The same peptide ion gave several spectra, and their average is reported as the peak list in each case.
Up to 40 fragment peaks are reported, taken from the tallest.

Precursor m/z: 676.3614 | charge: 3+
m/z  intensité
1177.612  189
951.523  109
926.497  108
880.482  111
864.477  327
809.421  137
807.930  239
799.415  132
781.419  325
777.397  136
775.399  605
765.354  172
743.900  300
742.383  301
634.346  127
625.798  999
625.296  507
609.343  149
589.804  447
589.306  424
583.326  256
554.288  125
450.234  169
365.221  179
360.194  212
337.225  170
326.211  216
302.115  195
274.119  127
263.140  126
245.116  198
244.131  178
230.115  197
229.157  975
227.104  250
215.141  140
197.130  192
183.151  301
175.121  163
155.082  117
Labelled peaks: y6 634.346 | y7 781.419 | y8 880.482 | y9 951.523 | y11 1177.612 | y11++ 589.306 | a2 197.130 | y11++ isotope 589.804
ID: E[Glu->pyro-Glu]LLSQSPLPEAVFATDSLK, strong, 90%
Mods: cyclisation to pyroglutamate on E1
Formula: C92H147N21O30
Share of listed intensity explained: 19%
Bonds covered: 5 of 18
Order not shown by the fragments: E1-L8, P9-E10, A14-K19

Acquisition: Sample organism: Escherichia coli. Note that fragmentation was by HCD.